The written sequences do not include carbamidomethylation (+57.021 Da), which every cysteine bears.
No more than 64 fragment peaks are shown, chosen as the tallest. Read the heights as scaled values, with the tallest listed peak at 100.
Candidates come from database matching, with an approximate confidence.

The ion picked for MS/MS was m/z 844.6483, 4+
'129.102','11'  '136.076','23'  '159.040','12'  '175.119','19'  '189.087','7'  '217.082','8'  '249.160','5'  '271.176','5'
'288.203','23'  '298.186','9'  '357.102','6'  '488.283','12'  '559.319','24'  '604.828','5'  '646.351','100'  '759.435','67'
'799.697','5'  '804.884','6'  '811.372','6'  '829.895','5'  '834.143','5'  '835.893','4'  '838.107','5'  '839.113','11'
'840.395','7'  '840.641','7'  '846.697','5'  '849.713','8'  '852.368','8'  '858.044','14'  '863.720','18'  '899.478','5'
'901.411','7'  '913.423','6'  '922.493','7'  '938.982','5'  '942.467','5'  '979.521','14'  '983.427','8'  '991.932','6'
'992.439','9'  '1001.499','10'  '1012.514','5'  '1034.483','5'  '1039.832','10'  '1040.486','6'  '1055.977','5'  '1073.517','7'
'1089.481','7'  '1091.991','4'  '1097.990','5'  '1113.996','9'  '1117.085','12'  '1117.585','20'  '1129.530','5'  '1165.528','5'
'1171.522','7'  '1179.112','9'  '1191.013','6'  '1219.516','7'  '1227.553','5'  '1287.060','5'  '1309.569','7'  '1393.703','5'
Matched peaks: 175.119 = y1 +R, 288.203 = y2 +L, 488.283 = y4 +AE, 559.319 = y5 +A, 646.351 = y6 +S, 759.435 = y7 +I, 922.493 = y8 +Y, 979.521 = y9 +G, 1393.703 = y13, 159.040 = b1 +(+43.01)-D, 991.932 = b16++, 1055.977 = b17++ +K, 799.697 = b20+++ +DGN, 1227.553 = b21++ +G, 271.176 = y2-NH3, 357.102 = b3-H2O, 983.427 = b16-NH3++, 840.395 = precursor-NH3++++, 189.087 = internal-TD-CO, 217.082 = internal-TD, 136.076 = imm Y, 840.641 = precursor-NH3++++ iso1, 992.439 = b16++ iso1
Best hit: (+43.01)-DTDSEEEIREAFRVFDKDGNGYISAAELR (strong)
Chemical formula: C143H219N41O54; Precursor mass error: -0.3 ppm; Order not fixed by the main ion series: T2-D16, D18-N20, A26-E27

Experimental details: Sample source (organism): Homo sapiens. Enzyme used for proteolysis: trypsin. Precursor fragmentation: HCD.